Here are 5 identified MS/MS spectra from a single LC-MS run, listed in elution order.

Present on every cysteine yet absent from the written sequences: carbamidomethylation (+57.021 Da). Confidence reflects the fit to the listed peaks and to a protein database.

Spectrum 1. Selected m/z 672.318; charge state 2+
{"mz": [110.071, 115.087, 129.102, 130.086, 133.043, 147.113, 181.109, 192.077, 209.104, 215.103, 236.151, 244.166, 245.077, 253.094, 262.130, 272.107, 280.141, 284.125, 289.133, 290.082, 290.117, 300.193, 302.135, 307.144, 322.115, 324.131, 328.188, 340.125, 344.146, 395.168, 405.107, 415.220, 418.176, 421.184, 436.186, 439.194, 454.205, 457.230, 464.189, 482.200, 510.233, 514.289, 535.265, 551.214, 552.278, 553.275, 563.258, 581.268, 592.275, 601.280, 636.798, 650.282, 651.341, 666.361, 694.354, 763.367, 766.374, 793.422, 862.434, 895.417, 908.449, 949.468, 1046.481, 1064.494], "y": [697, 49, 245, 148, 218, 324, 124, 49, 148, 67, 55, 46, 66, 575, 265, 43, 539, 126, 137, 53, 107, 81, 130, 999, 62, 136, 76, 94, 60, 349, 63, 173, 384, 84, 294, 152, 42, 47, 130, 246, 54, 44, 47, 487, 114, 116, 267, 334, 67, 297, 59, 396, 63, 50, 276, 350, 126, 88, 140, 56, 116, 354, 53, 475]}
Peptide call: AAHN[Deamidated]SVIVDECK
Match confidence: near certain, 99%
PTMs: deamidation on N4
Chemical formula: C55H90N16O21S
Calculated monoisotopic mass: 1342.6187 Da
Matched intensity: 94%
Identified fragments: 110.071 [Imm-H] | 115.087 [a2] | 129.102 [y1-18] | 130.086 [y1-17] | 133.043 [Imm-C(cam)] | 147.113 [y1] | 181.109 [int(AH-28)] | 209.104 [int(AH)] | 215.103 [int(VD)] | 245.077 [int(DE)] | 253.094 [int(HN[Deamidated])] | 262.130 [b3-18] | 280.141 [b3] | 284.125 [int(N[Deamidated]SV-18)] | 289.133 [y2-18] | 290.082 [int(EC)] | 290.117 [y2-17] | 300.193 [int(SVI)] | 302.135 [int(N[Deamidated]SV)] | 307.144 [y2] | 322.115 [int(HN[Deamidated]S-18)] | 324.131 [int(AHN[Deamidated])] | 328.188 [int(IVD)] | 340.125 [int(HN[Deamidated]S)] | 344.146 [int(VDE)] | 395.168 [b4] | 405.107 [int(DEC)] | 415.220 [int(N[Deamidated]SVI)] | 418.176 [y3-18] | 436.186 [y3] | 439.194 [int(HN[Deamidated]SV)] | 454.205 [a5] | 457.230 [int(IVDE)] | 464.189 [b5-18] | 482.200 [b5] | 551.214 [y4] | 553.275 [a6] | 563.258 [b6-18] | 581.268 [b6] | 592.275 [y10-18^2+] | 601.280 [y10^2+] | 636.798 [y11^2+] | 650.282 [y5] | 666.361 [a7] | 694.354 [b7] | 763.367 [y6] | 793.422 [b8] | 862.434 [y7] | 908.449 [b9] | 949.468 [y8] | 1046.481 [y9-18] | 1064.494 [y9]

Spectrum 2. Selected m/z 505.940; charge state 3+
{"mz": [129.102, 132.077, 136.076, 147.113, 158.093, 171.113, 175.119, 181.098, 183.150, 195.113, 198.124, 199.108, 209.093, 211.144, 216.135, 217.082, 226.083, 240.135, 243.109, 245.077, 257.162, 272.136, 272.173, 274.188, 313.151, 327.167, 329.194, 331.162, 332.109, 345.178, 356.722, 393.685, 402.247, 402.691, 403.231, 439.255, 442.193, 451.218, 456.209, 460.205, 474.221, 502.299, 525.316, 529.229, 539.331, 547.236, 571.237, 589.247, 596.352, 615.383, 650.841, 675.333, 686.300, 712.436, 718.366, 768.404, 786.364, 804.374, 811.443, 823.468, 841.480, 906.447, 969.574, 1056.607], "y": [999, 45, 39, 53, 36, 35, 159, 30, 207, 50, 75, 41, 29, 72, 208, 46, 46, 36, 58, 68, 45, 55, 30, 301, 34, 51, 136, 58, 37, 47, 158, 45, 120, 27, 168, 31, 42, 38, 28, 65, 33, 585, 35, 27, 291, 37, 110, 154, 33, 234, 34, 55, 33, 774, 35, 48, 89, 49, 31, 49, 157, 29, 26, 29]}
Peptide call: SKDESKEPIVEVR
Match confidence: near certain, 99%
PTMs: none
Chemical formula: C64H110N18O24
Calculated monoisotopic mass: 1514.7940 Da
Matched intensity: 62%
Identified fragments: 158.093 [y1-17] | 175.119 [y1] | 183.150 [int(PI-28)] | 198.124 [b2-18] | 199.108 [b2-17] | 211.144 [int(PI)] | 216.135 [b2] | 217.082 [int(ES)] | 245.077 [int(DE)] | 257.162 [y2-17] | 274.188 [y2] | 313.151 [b3-18] | 327.167 [int(ESK-18)] | 331.162 [b3] | 332.109 [int(DES)] | 345.178 [int(ESK)] | 356.722 [y6^2+] | 393.685 [b7-18^2+] | 402.691 [b7^2+] | 403.231 [y3] | 439.255 [int(EPIV)] | 442.193 [b4-18] | 451.218 [b8^2+] | 460.205 [b4] | 474.221 [int(ESKE)] | 502.299 [y4] | 529.229 [b5-18] | 547.236 [b5] | 615.383 [y5] | 650.841 [y11^2+] | 675.333 [b6] | 712.436 [y6] | 786.364 [b7-18] | 804.374 [b7] | 823.468 [y7-18] | 841.480 [y7] | 969.574 [y8] | 1056.607 [y9]

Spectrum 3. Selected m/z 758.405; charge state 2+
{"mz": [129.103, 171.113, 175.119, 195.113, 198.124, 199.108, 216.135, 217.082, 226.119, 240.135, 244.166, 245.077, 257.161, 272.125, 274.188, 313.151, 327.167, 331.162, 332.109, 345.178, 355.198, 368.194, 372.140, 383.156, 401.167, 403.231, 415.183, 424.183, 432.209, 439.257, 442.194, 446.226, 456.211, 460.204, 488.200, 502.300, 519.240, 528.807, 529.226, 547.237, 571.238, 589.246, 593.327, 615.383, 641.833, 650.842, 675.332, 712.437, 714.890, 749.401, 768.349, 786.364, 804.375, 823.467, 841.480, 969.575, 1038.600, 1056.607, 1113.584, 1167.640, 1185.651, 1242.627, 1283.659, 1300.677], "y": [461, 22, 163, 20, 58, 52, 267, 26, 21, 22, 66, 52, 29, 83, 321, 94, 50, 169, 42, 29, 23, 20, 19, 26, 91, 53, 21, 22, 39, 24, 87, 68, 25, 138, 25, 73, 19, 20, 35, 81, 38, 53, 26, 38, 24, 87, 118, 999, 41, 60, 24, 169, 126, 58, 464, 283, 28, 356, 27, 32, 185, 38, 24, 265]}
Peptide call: SKDESKEPIVEVR
Match confidence: near certain, 99%
PTMs: none
Chemical formula: C64H110N18O24
Calculated monoisotopic mass: 1514.7940 Da
Matched intensity: 83%
Identified fragments: 175.119 [y1] | 198.124 [b2-18] | 199.108 [b2-17] | 216.135 [b2] | 217.082 [int(ES)] | 245.077 [int(DE)] | 257.161 [y2-17] | 274.188 [y2] | 313.151 [b3-18] | 327.167 [int(ESK-18)] | 331.162 [b3] | 332.109 [int(DES)] | 345.178 [int(ESK)] | 355.198 [int(KEP)] | 403.231 [y3] | 432.209 [a4] | 439.257 [int(EPIV)] | 442.194 [b4-18] | 460.204 [b4] | 502.300 [y4] | 519.240 [a5] | 528.807 [y9^2+] | 529.226 [b5-18] | 547.237 [b5] | 593.327 [y10^2+] | 615.383 [y5] | 641.833 [y11-18^2+] | 650.842 [y11^2+] | 675.332 [b6] | 712.437 [y6] | 714.890 [y12^2+] | 749.401 [prec-18^2+] | 786.364 [b7-18] | 804.375 [b7] | 823.467 [y7-18] | 841.480 [y7] | 969.575 [y8] | 1038.600 [y9-18] | 1056.607 [y9] | 1113.584 [b10] | 1167.640 [y10-18] | 1185.651 [y10] | 1242.627 [b11] | 1283.659 [y11-17] | 1300.677 [y11]

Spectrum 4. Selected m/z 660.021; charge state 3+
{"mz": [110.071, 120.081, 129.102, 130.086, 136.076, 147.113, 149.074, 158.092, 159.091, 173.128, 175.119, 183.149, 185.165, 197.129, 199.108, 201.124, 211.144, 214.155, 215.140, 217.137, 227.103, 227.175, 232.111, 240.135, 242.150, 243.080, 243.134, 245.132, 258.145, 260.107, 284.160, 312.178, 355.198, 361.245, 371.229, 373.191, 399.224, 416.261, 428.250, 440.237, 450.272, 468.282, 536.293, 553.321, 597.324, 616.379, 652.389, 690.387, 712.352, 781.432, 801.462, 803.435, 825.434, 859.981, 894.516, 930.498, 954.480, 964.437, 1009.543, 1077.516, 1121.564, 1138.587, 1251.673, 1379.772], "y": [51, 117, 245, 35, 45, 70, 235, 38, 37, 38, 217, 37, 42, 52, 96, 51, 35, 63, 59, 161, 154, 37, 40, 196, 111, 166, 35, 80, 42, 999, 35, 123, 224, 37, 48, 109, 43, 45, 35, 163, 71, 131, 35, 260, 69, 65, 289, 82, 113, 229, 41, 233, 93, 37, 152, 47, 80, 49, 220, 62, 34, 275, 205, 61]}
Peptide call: MQIPEKLEDLEVIQHR
Match confidence: near certain, 99%
PTMs: none
Chemical formula: C86H144N24O27S
Calculated monoisotopic mass: 1977.0353 Da
Matched intensity: 75%
Identified fragments: 110.071 [Imm-H] | 158.092 [y1-17] | 175.119 [y1] | 183.149 [int(IP-28)] | 199.108 [int(PE-28)] | 211.144 [int(IP)] | 214.155 [int(QI-28)] | 215.140 [int(LE-28)] | 227.103 [int(PE)] | 232.111 [a2] | 240.135 [int(EK-18)] | 242.150 [int(QI)] | 243.080 [b2-17] | 243.134 [int(LE)] | 258.145 [int(EK)] | 260.107 [b2] | 312.178 [y2] | 355.198 [int(PEK)] | 371.229 [int(EKL)] | 373.191 [b3] | 440.237 [y3] | 468.282 [int(IPEK)] | 536.293 [y4-17] | 553.321 [y4] | 597.324 [int(PEKLE)] | 652.389 [y5] | 690.387 [y11^2+] | 712.352 [int(PEKLED)] | 781.432 [y6] | 803.435 [y13^2+] | 825.434 [b14-17^2+] | 859.981 [y14^2+] | 894.516 [y7] | 1009.543 [y8] | 1121.564 [y9-17] | 1138.587 [y9] | 1251.673 [y10] | 1379.772 [y11]

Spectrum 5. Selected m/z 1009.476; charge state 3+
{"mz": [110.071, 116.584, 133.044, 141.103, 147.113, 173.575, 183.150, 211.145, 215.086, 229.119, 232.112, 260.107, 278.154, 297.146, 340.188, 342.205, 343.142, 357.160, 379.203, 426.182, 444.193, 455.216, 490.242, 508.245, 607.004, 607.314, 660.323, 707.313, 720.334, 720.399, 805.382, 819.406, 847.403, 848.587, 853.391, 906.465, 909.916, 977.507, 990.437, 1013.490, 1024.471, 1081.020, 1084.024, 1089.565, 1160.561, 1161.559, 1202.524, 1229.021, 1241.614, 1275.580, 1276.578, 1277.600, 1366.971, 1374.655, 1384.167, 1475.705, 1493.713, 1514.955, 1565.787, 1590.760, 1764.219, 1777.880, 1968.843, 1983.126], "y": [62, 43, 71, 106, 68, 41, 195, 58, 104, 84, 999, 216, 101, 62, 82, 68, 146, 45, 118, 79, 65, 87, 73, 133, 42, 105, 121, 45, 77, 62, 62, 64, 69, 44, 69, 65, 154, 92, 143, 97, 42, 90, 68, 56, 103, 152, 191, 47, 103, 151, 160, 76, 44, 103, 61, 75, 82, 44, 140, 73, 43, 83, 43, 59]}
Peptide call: CVPLEDFGGHHPDPNLTYAADLVETMK
Match confidence: near certain, 99%
PTMs: only the fixed ones
Chemical formula: C133H200N34O43S2
Calculated monoisotopic mass: 3025.3950 Da
Matched intensity: 42%
Identified fragments: 110.071 [Imm-H] | 133.044 [a1] | 147.113 [y1] | 232.112 [a2] | 260.107 [b2] | 278.154 [y2] | 340.188 [int(PLE)] | 342.205 [int(LVE)] | 357.160 [b3] | 379.203 [y3] | 455.216 [int(PLED)] | 508.245 [y4] | 607.314 [y5] | 720.399 [y6] | 906.465 [y8] | 977.507 [y9] | 1241.614 [y11] | 1384.167 [y25^2+] | 1565.787 [y14] | 1777.880 [y16]

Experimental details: The sample is from Homo sapiens. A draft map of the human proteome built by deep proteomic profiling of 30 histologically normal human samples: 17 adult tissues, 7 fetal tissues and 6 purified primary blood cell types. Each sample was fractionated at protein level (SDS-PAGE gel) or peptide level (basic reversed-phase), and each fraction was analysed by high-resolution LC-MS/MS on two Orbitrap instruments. Conditions of this sample: clinical group: histologically normal; time: adult; material: frontal cortex; extract: basic reversed-phase peptide fractionation; method: basic reversed-phase fractionation, LTQ Orbitrap Elite; fraction: 12. The data were collected using HCD fragmentation.